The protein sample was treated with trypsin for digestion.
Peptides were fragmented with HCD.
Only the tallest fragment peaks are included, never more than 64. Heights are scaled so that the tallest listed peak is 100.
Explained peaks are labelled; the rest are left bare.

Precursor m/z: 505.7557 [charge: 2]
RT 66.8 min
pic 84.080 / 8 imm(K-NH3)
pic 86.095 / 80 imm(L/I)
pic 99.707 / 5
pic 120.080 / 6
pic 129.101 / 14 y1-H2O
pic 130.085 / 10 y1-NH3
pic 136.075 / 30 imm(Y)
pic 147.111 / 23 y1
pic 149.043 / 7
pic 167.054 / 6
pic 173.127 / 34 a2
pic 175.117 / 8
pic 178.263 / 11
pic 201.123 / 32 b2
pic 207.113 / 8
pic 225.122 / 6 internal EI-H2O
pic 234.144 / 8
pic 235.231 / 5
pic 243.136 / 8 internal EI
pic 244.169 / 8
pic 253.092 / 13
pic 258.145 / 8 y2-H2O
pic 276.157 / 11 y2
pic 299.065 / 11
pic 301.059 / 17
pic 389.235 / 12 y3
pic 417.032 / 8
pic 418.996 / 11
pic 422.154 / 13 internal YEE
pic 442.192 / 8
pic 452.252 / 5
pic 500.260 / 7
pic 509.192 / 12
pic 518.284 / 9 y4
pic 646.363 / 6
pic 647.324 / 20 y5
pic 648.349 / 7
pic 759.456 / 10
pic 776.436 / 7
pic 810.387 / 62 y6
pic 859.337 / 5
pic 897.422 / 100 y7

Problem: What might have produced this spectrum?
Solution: ISYEEIEK
Match probability: 0.99